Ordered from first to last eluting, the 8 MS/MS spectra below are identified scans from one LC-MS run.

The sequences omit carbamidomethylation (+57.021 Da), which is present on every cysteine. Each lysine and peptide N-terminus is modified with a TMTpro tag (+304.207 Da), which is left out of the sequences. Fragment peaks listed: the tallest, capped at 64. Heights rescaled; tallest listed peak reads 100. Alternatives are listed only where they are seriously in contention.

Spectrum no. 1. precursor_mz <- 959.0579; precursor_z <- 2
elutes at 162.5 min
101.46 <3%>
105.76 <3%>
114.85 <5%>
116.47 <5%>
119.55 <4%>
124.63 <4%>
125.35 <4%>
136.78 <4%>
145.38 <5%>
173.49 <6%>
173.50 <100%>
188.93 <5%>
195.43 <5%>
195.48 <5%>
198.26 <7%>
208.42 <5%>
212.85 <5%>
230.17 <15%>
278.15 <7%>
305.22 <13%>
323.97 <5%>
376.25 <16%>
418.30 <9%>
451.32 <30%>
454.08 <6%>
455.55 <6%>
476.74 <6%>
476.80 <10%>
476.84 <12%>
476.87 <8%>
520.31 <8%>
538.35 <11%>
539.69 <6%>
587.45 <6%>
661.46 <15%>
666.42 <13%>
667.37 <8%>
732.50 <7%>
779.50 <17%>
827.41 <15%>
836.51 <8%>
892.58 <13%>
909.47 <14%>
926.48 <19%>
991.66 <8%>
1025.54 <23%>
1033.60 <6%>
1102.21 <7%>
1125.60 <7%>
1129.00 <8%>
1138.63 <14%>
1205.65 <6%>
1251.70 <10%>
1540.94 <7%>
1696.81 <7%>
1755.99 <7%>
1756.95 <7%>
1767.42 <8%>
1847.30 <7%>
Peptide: AYQCVVLLQSK
Match confidence: very strong
Bond coverage: 9 of 10 | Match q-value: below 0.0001 | Protein match: Arginine--tRNA ligase, cytoplasmic (Rars1, Q9D0I9) | Protein positions: 290-300
Explained peaks:
101.46 <3%> (?)
105.76 <3%> (?)
114.85 <5%> (?)
116.47 <5%> (?)
119.55 <4%> (?)
124.63 <4%> (?)
125.35 <4%> (?)
136.78 <4%> (?)
145.38 <5%> (?)
173.49 <6%> (?)
173.50 <100%> (?)
188.93 <5%> (?)
195.43 <5%> (?)
195.48 <5%> (?)
198.26 <7%> (?)
208.42 <5%> (?)
212.85 <5%> (?)
230.17 <15%> (?)
278.15 <7%> (?)
305.22 <13%> (tag ion)
323.97 <5%> (?)
376.25 <16%> (b1)
418.30 <9%> (?)
451.32 <30%> (y1)
454.08 <6%> (?)
455.55 <6%> (?)
476.74 <6%> (?)
476.80 <10%> (?)
476.84 <12%> (?)
476.87 <8%> (?)
520.31 <8%> (?)
538.35 <11%> (y2)
539.69 <6%> (?)
587.45 <6%> (?)
661.46 <15%> (?)
666.42 <13%> (y3)
667.37 <8%> (b3)
732.50 <7%> (?)
779.50 <17%> (y4)
827.41 <15%> (b4)
836.51 <8%> (?)
892.58 <13%> (y5)
909.47 <14%> (?)
926.48 <19%> (b5)
991.66 <8%> (y6)
1025.54 <23%> (b6)
1033.60 <6%> (?)
1102.21 <7%> (?)
1125.60 <7%> (?)
1129.00 <8%> (?)
1138.63 <14%> (b7)
1205.65 <6%> (?)
1251.70 <10%> (?)
1540.94 <7%> (?)
1696.81 <7%> (?)
1755.99 <7%> (?)
1756.95 <7%> (?)
1767.42 <8%> (?)
1847.30 <7%> (?)

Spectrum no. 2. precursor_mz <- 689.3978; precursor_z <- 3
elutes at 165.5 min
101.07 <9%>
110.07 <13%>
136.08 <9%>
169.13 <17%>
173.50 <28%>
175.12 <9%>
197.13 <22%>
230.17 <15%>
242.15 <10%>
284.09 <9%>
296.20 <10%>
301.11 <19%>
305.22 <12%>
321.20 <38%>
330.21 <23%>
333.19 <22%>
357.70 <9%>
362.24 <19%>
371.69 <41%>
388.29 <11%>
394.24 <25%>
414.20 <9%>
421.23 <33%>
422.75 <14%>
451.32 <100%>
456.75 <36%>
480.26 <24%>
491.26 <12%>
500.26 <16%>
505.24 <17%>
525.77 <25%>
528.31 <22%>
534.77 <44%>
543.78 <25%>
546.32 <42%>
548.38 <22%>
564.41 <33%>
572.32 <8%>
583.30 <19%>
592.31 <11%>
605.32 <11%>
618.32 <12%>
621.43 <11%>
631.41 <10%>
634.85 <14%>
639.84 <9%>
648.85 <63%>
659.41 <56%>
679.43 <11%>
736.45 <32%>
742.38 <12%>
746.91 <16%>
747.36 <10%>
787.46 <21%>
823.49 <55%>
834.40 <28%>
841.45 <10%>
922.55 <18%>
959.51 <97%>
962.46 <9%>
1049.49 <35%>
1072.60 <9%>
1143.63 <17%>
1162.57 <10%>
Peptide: GPSLQGDLAVSGDIK picked at isotope +1
Match confidence: strong
Bond coverage: 12 of 14
Explained peaks:
101.07 <9%> (Q immonium)
110.07 <13%> (?)
136.08 <9%> (?)
169.13 <17%> (?)
173.50 <28%> (?)
175.12 <9%> (?)
197.13 <22%> (?)
230.17 <15%> (?)
242.15 <10%> (?)
284.09 <9%> (?)
296.20 <10%> (?)
301.11 <19%> (QGD internal)
305.22 <12%> (tag ion)
321.20 <38%> (?)
330.21 <23%> (?)
333.19 <22%> (?)
357.70 <9%> (?)
362.24 <19%> (b1)
371.69 <41%> (?)
388.29 <11%> (?)
394.24 <25%> (?)
414.20 <9%> (LQGD internal)
421.23 <33%> (?)
422.75 <14%> (?)
451.32 <100%> (y1)
456.75 <36%> (?)
480.26 <24%> (?)
491.26 <12%> (?)
500.26 <16%> (?)
505.24 <17%> (?)
525.77 <25%> (?)
528.31 <22%> (b3-H2O)
534.77 <44%> (?)
543.78 <25%> (?)
546.32 <42%> (b3)
548.38 <22%> (?)
564.41 <33%> (y2)
572.32 <8%> (?)
583.30 <19%> (?)
592.31 <11%> (?)
605.32 <11%> (?)
618.32 <12%> (?)
621.43 <11%> (?)
631.41 <10%> (a4)
634.85 <14%> (?)
639.84 <9%> (?)
648.85 <63%> (?)
659.41 <56%> (b4)
679.43 <11%> (y3)
736.45 <32%> (y4)
742.38 <12%> (?)
746.91 <16%> (?)
747.36 <10%> (?)
787.46 <21%> (b5)
823.49 <55%> (y5)
834.40 <28%> (?)
841.45 <10%> (?)
922.55 <18%> (y6)
959.51 <97%> (b7)
962.46 <9%> (?)
1049.49 <35%> (?)
1072.60 <9%> (b8)
1143.63 <17%> (b9)
1162.57 <10%> (?)

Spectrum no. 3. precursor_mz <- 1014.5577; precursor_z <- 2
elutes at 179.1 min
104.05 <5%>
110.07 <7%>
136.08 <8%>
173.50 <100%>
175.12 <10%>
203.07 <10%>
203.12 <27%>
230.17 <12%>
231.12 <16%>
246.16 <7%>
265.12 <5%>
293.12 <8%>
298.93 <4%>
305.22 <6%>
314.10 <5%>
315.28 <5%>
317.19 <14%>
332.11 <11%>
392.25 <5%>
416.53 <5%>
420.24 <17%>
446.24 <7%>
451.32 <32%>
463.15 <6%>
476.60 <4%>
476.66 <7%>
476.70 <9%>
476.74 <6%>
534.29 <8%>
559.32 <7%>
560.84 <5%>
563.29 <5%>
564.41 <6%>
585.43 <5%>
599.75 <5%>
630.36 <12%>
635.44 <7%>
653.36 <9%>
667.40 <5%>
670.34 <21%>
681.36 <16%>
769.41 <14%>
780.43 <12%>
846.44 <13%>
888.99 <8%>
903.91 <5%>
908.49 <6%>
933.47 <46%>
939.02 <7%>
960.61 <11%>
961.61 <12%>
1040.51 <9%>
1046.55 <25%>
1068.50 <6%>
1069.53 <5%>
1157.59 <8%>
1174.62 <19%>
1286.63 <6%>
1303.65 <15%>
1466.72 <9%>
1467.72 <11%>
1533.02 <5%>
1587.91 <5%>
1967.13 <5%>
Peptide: DNFVQCPVEALK
Match confidence: very strong
Bond coverage: 9 of 11 | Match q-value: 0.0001 | Protein match: Nocturnin (Noct, O35710) | Protein positions: 158-169
Explained peaks:
104.05 <5%> (?)
110.07 <7%> (?)
136.08 <8%> (?)
173.50 <100%> (?)
175.12 <10%> (?)
203.07 <10%> (?)
203.12 <27%> (?)
230.17 <12%> (?)
231.12 <16%> (?)
246.16 <7%> (?)
265.12 <5%> (?)
293.12 <8%> (?)
298.93 <4%> (?)
305.22 <6%> (tag ion)
314.10 <5%> (?)
315.28 <5%> (?)
317.19 <14%> (?)
332.11 <11%> (?)
392.25 <5%> (a1)
416.53 <5%> (?)
420.24 <17%> (b1)
446.24 <7%> (?)
451.32 <32%> (y1)
463.15 <6%> (?)
476.60 <4%> (?)
476.66 <7%> (?)
476.70 <9%> (?)
476.74 <6%> (?)
534.29 <8%> (b2)
559.32 <7%> (?)
560.84 <5%> (?)
563.29 <5%> (?)
564.41 <6%> (y2)
585.43 <5%> (?)
599.75 <5%> (?)
630.36 <12%> (?)
635.44 <7%> (y3)
653.36 <9%> (a3)
667.40 <5%> (?)
670.34 <21%> (?)
681.36 <16%> (b3)
769.41 <14%> (?)
780.43 <12%> (b4)
846.44 <13%> (?)
888.99 <8%> (?)
903.91 <5%> (?)
908.49 <6%> (b5)
933.47 <46%> (?)
939.02 <7%> (?)
960.61 <11%> (y6)
961.61 <12%> (y6+i)
1040.51 <9%> (?)
1046.55 <25%> (?)
1068.50 <6%> (b6)
1069.53 <5%> (?)
1157.59 <8%> (?)
1174.62 <19%> (?)
1286.63 <6%> (?)
1303.65 <15%> (?)
1466.72 <9%> (?)
1467.72 <11%> (?)
1533.02 <5%> (?)
1587.91 <5%> (?)
1967.13 <5%> (?)

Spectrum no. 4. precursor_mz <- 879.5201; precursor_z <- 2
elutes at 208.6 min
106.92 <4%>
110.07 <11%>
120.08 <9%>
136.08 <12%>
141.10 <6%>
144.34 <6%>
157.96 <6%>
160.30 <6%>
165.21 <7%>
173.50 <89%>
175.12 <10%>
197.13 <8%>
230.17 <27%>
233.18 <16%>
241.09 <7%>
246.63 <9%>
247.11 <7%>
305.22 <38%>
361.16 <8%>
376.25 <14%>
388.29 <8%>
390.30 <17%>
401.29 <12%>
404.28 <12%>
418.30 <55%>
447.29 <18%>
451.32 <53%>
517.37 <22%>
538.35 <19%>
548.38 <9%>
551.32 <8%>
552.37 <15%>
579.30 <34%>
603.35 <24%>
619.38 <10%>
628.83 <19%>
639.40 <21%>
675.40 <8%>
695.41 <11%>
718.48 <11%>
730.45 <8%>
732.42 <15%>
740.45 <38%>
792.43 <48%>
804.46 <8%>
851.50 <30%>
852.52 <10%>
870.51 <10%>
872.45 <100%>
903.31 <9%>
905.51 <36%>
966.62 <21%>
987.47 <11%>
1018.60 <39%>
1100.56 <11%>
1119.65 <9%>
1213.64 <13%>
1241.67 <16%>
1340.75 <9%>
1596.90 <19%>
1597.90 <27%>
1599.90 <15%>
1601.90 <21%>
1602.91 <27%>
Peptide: LVCDLITSTK
Match confidence: very strong
Bond coverage: 8 of 9 | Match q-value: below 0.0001 | Protein match: Inositol 1,4,5-trisphosphate-gated calcium channel ITPR3 (Itpr3, P70227) | Protein positions: 1736-1745
Explained peaks:
106.92 <4%> (?)
110.07 <11%> (?)
120.08 <9%> (?)
136.08 <12%> (?)
141.10 <6%> (?)
144.34 <6%> (?)
157.96 <6%> (?)
160.30 <6%> (?)
165.21 <7%> (?)
173.50 <89%> (?)
175.12 <10%> (?)
197.13 <8%> (?)
230.17 <27%> (?)
233.18 <16%> (?)
241.09 <7%> (?)
246.63 <9%> (?)
247.11 <7%> (?)
305.22 <38%> (tag ion)
361.16 <8%> (?)
376.25 <14%> (?)
388.29 <8%> (?)
390.30 <17%> (a1)
401.29 <12%> (?)
404.28 <12%> (?)
418.30 <55%> (b1)
447.29 <18%> (?)
451.32 <53%> (y1)
517.37 <22%> (b2)
538.35 <19%> (?)
548.38 <9%> (?)
551.32 <8%> (?)
552.37 <15%> (y2)
579.30 <34%> (?)
603.35 <24%> (?)
619.38 <10%> (?)
628.83 <19%> (?)
639.40 <21%> (y3)
675.40 <8%> (?)
695.41 <11%> (?)
718.48 <11%> (?)
730.45 <8%> (?)
732.42 <15%> (?)
740.45 <38%> (y4)
792.43 <48%> (b4)
804.46 <8%> (?)
851.50 <30%> (?)
852.52 <10%> (?)
870.51 <10%> (precursor-H2O^2)
872.45 <100%> (?)
903.31 <9%> (?)
905.51 <36%> (b5)
966.62 <21%> (y6)
987.47 <11%> (?)
1018.60 <39%> (b6)
1100.56 <11%> (?)
1119.65 <9%> (b7)
1213.64 <13%> (?)
1241.67 <16%> (y8)
1340.75 <9%> (y9)
1596.90 <19%> (?)
1597.90 <27%> (?)
1599.90 <15%> (?)
1601.90 <21%> (?)
1602.91 <27%> (?)

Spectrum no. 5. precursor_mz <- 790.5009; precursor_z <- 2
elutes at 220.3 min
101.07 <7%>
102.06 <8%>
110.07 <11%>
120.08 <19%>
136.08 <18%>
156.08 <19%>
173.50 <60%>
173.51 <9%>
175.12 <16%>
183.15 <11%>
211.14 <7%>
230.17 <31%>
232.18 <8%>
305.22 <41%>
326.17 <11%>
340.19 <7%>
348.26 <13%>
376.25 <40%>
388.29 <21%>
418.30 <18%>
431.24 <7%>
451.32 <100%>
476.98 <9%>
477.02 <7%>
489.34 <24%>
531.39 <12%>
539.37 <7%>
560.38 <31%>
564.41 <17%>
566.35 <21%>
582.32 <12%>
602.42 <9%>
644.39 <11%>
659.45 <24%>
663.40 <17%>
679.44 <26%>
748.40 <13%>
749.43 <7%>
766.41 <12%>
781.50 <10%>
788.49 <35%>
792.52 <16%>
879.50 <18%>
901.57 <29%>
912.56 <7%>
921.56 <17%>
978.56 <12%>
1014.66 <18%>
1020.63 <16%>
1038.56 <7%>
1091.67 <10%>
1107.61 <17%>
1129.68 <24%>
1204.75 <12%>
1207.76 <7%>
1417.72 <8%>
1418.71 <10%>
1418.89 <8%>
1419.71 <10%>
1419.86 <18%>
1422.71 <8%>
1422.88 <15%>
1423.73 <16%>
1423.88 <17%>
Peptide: ALAVELLDK
Match confidence: very strong
Bond coverage: 8 of 8 | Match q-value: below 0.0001 | Protein match: Mitogen-activated protein kinase kinase kinase kinase 5 (Map4k5, Q8BPM2) | Protein positions: 285-293
Explained peaks:
101.07 <7%> (?)
102.06 <8%> (E immonium)
110.07 <11%> (?)
120.08 <19%> (?)
136.08 <18%> (?)
156.08 <19%> (?)
173.50 <60%> (?)
173.51 <9%> (?)
175.12 <16%> (?)
183.15 <11%> (?)
211.14 <7%> (?)
230.17 <31%> (?)
232.18 <8%> (?)
305.22 <41%> (tag ion)
326.17 <11%> (?)
340.19 <7%> (?)
348.26 <13%> (a1)
376.25 <40%> (b1)
388.29 <21%> (?)
418.30 <18%> (?)
431.24 <7%> (?)
451.32 <100%> (y1)
476.98 <9%> (?)
477.02 <7%> (?)
489.34 <24%> (b2)
531.39 <12%> (?)
539.37 <7%> (?)
560.38 <31%> (b3)
564.41 <17%> (?)
566.35 <21%> (y2)
582.32 <12%> (?)
602.42 <9%> (?)
644.39 <11%> (?)
659.45 <24%> (b4)
663.40 <17%> (?)
679.44 <26%> (y3)
748.40 <13%> (?)
749.43 <7%> (?)
766.41 <12%> (?)
781.50 <10%> (precursor-H2O^2)
788.49 <35%> (b5)
792.52 <16%> (y4)
879.50 <18%> (?)
901.57 <29%> (b6)
912.56 <7%> (?)
921.56 <17%> (y5)
978.56 <12%> (?)
1014.66 <18%> (b7)
1020.63 <16%> (y6)
1038.56 <7%> (?)
1091.67 <10%> (y7)
1107.61 <17%> (?)
1129.68 <24%> (b8)
1204.75 <12%> (y8)
1207.76 <7%> (?)
1417.72 <8%> (?)
1418.71 <10%> (?)
1418.89 <8%> (?)
1419.71 <10%> (?)
1419.86 <18%> (?)
1422.71 <8%> (?)
1422.88 <15%> (?)
1423.73 <16%> (?)
1423.88 <17%> (?)

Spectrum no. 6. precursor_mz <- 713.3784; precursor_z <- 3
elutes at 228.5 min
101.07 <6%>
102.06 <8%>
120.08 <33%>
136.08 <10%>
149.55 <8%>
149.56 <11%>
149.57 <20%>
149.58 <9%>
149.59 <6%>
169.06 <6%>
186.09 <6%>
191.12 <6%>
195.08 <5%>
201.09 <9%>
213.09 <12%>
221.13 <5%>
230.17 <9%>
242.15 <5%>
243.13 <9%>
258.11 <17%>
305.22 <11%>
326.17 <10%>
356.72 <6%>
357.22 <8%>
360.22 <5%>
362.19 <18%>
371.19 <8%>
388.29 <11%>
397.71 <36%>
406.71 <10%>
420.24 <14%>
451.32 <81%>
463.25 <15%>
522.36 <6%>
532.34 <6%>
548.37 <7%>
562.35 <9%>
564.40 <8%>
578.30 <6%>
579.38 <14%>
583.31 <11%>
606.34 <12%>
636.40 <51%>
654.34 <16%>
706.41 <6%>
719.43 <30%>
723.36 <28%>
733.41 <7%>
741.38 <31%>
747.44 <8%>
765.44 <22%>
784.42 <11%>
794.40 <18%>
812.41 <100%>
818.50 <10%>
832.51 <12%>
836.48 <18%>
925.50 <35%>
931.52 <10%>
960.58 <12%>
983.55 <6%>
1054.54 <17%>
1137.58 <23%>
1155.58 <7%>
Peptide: DYASALETFAEGQK
Match confidence: very strong
Bond coverage: 13 of 13 | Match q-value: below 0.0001 | Protein match: Protein SGT1 homolog (Sugt1, Q9CX34) | Protein positions: 94-107
Explained peaks:
101.07 <6%> (Q immonium)
102.06 <8%> (E immonium)
120.08 <33%> (F immonium)
136.08 <10%> (Y immonium)
149.55 <8%> (?)
149.56 <11%> (?)
149.57 <20%> (?)
149.58 <9%> (?)
149.59 <6%> (?)
169.06 <6%> (?)
186.09 <6%> (GQ internal)
191.12 <6%> (?)
195.08 <5%> (?)
201.09 <9%> (AE internal)
213.09 <12%> (?)
221.13 <5%> (?)
230.17 <9%> (?)
242.15 <5%> (?)
243.13 <9%> (LE internal)
258.11 <17%> (AEG internal)
305.22 <11%> (tag ion)
326.17 <10%> (?)
356.72 <6%> (?)
357.22 <8%> (?)
360.22 <5%> (?)
362.19 <18%> (?)
371.19 <8%> (?)
388.29 <11%> (?)
397.71 <36%> (?)
406.71 <10%> (?)
420.24 <14%> (b1)
451.32 <81%> (y1)
463.25 <15%> (?)
522.36 <6%> (?)
532.34 <6%> (?)
548.37 <7%> (?)
562.35 <9%> (y2-NH3)
564.40 <8%> (?)
578.30 <6%> (?)
579.38 <14%> (y2)
583.31 <11%> (b2)
606.34 <12%> (?)
636.40 <51%> (y3)
654.34 <16%> (b3)
706.41 <6%> (?)
719.43 <30%> (?)
723.36 <28%> (b4-H2O)
733.41 <7%> (?)
741.38 <31%> (b4)
747.44 <8%> (y4-H2O)
765.44 <22%> (y4)
784.42 <11%> (a5)
794.40 <18%> (b5-H2O)
812.41 <100%> (b5)
818.50 <10%> (?)
832.51 <12%> (?)
836.48 <18%> (y5)
925.50 <35%> (b6)
931.52 <10%> (?)
960.58 <12%> (?)
983.55 <6%> (y6)
1054.54 <17%> (b7)
1137.58 <23%> (b8-H2O)
1155.58 <7%> (b8)

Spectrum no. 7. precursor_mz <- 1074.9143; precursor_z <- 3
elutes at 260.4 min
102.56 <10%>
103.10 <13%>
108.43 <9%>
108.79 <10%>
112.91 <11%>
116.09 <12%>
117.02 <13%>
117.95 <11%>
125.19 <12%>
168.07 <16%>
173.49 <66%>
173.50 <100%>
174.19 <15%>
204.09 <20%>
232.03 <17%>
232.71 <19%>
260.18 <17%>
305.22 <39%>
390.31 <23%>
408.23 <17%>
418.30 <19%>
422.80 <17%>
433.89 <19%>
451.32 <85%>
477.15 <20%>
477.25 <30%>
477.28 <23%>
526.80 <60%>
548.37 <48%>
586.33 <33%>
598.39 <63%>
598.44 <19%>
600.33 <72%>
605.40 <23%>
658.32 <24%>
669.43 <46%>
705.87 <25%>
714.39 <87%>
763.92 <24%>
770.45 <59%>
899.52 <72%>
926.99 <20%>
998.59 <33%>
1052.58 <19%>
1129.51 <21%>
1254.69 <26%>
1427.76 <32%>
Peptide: LHGGTPANFLDVGGGATVQQVTEAFK
Match confidence: strong
Bond coverage: 11 of 25 | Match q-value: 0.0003 | Protein match: Succinate--CoA ligase [ADP-forming] subunit beta, mitochondrial (Sucla2, Q9Z2I9) | Protein positions: 337-362
Explained peaks:
102.56 <10%> (?)
103.10 <13%> (?)
108.43 <9%> (?)
108.79 <10%> (?)
112.91 <11%> (?)
116.09 <12%> (?)
117.02 <13%> (?)
117.95 <11%> (?)
125.19 <12%> (?)
168.07 <16%> (?)
173.49 <66%> (?)
173.50 <100%> (?)
174.19 <15%> (?)
204.09 <20%> (?)
232.03 <17%> (?)
232.71 <19%> (?)
260.18 <17%> (?)
305.22 <39%> (tag ion)
390.31 <23%> (a1)
408.23 <17%> (?)
418.30 <19%> (b1)
422.80 <17%> (?)
433.89 <19%> (?)
451.32 <85%> (y1)
477.15 <20%> (?)
477.25 <30%> (?)
477.28 <23%> (?)
526.80 <60%> (b8^2)
548.37 <48%> (?)
586.33 <33%> (?)
598.39 <63%> (y2)
598.44 <19%> (?)
600.33 <72%> (b9^2)
605.40 <23%> (?)
658.32 <24%> (PANFLD internal)
669.43 <46%> (y3)
705.87 <25%> (b11-NH3^2)
714.39 <87%> (b11^2)
763.92 <24%> (b12^2)
770.45 <59%> (b5)
899.52 <72%> (y5)
926.99 <20%> (?)
998.59 <33%> (y6)
1052.58 <19%> (b8)
1129.51 <21%> (?)
1254.69 <26%> (?)
1427.76 <32%> (b11)

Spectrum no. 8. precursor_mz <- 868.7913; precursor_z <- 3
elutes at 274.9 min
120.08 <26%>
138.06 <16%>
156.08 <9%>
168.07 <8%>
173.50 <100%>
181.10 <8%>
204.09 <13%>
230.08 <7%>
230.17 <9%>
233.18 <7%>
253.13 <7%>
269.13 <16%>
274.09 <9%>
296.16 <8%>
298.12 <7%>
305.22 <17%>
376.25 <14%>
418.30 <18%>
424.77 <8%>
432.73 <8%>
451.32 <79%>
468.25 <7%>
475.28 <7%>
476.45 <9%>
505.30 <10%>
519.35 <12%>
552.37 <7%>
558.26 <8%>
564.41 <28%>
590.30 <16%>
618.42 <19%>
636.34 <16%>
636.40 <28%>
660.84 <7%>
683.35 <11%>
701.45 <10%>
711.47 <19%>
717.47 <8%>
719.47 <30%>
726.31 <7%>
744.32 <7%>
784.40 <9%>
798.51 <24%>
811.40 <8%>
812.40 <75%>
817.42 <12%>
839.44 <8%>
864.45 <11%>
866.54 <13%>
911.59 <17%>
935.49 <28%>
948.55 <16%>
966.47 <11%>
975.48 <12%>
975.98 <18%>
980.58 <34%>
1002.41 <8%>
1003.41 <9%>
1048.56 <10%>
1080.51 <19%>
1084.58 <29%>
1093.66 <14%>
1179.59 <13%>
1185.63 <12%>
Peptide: AEMIDALANSVTPAVSVNNEVR
Match confidence: strong
Bond coverage: 9 of 21 | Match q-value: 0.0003 | Protein match: Transcription initiation factor TFIID subunit 2 (Taf2, Q8C176) | Protein positions: 786-807
Explained peaks:
120.08 <26%> (?)
138.06 <16%> (?)
156.08 <9%> (?)
168.07 <8%> (?)
173.50 <100%> (?)
181.10 <8%> (?)
204.09 <13%> (?)
230.08 <7%> (?)
230.17 <9%> (?)
233.18 <7%> (?)
253.13 <7%> (?)
269.13 <16%> (?)
274.09 <9%> (?)
296.16 <8%> (?)
298.12 <7%> (?)
305.22 <17%> (tag ion)
376.25 <14%> (b1)
418.30 <18%> (?)
424.77 <8%> (?)
432.73 <8%> (?)
451.32 <79%> (?)
468.25 <7%> (?)
475.28 <7%> (?)
476.45 <9%> (?)
505.30 <10%> (b2)
519.35 <12%> (?)
552.37 <7%> (?)
558.26 <8%> (?)
564.41 <28%> (?)
590.30 <16%> (?)
618.42 <19%> (?)
636.34 <16%> (b3)
636.40 <28%> (?)
660.84 <7%> (?)
683.35 <11%> (?)
701.45 <10%> (?)
711.47 <19%> (?)
717.47 <8%> (?)
719.47 <30%> (?)
726.31 <7%> (?)
744.32 <7%> (?)
784.40 <9%> (?)
798.51 <24%> (?)
811.40 <8%> (?)
812.40 <75%> (?)
817.42 <12%> (y7)
839.44 <8%> (?)
864.45 <11%> (b5)
866.54 <13%> (?)
911.59 <17%> (?)
935.49 <28%> (b6)
948.55 <16%> (?)
966.47 <11%> (?)
975.48 <12%> (?)
975.98 <18%> (?)
980.58 <34%> (?)
1002.41 <8%> (?)
1003.41 <9%> (?)
1048.56 <10%> (b7)
1080.51 <19%> (?)
1084.58 <29%> (y10)
1093.66 <14%> (?)
1179.59 <13%> (?)
1185.63 <12%> (y11)
Probable co-eluting peptide: AFCEPGNVENNGVLSFIK, charge 3, m/z 868.46; its peaks: y1 451.32, y2 564.41, b3 683.35, y3 711.47, y4 798.51, b4 812.40, y5 911.59, b6 966.47, b7 1080.51, b8 1179.59

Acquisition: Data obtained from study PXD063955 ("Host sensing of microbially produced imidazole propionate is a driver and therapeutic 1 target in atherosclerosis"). The sample comes from Mus musculus. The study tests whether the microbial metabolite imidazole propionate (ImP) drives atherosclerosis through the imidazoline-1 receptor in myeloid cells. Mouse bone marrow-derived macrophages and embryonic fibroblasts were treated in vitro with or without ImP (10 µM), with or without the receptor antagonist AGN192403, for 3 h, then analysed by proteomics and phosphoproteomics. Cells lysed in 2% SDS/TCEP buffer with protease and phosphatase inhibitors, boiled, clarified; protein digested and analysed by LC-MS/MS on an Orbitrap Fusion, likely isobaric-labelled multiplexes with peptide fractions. Peptides were produced with trypsin as the protease. Instrument and fragmentation method: Orbitrap Fusion, HCD.